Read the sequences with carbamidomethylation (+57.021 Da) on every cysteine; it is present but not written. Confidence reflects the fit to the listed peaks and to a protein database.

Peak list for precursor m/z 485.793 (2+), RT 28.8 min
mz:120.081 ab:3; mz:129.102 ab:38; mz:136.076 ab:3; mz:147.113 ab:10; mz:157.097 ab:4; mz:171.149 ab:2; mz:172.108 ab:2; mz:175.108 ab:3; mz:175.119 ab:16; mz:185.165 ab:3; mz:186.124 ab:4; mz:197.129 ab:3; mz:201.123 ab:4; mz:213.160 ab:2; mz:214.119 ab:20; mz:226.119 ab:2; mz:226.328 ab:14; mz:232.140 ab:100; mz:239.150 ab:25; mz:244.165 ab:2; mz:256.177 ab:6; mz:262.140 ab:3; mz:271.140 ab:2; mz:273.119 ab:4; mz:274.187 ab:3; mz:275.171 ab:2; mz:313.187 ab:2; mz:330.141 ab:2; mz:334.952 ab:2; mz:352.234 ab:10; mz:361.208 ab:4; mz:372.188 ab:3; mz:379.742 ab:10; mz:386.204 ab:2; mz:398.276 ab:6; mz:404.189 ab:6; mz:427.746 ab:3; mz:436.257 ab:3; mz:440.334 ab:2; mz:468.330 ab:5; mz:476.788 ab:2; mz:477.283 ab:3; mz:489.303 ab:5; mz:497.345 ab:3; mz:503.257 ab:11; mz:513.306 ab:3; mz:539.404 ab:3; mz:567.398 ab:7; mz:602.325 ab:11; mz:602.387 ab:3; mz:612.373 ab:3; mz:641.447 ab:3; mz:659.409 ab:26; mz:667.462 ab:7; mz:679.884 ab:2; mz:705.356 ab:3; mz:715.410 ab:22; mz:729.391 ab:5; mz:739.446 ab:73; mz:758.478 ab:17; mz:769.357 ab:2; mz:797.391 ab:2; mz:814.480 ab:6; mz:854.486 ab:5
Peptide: VRLVVGDGR, probability 0.99
PTMs: none
Monoisotopic mass: 969.5720 Da
Matched intensity: 64%
Cleavages seen: 7 of 8
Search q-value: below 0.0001
Residues the ladder does not order: G6-D7
Annotation:
129.102  VG-CO internal
157.097  VG internal
175.119  y1
185.165  LV-CO internal
213.160  LV internal
232.140  y2
239.150  b2-NH3
256.177  b2
330.141  y3-NH3
352.234  b3-NH3
404.189  y4
427.746  y8-NH3^2
436.257  y8^2
440.334  a4
468.330  b4
476.788  parent-H2O^2
477.283  parent-NH3^2
503.257  y5
539.404  a5
567.398  b5
602.325  y6
715.410  y7
739.446  b7
854.486  y8-NH3
Probably co-isolated: GGVVGIKVDK (2+, m/z 486.30): y1 147.113, b3 214.119, y2 262.140, b4 313.187, y3 361.208, y4 489.303, y5 602.387, y6 659.409, y7 758.478

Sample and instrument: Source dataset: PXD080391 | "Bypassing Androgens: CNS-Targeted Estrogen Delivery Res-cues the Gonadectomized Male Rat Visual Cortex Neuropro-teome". Biological source: Rattus norvegicus. Sample conditions: strain: Brown Norway; material: visual cortex; treatment: orchiectomy. Protease: trypsin. For these measurements the instrument was Orbitrap Exploris 480.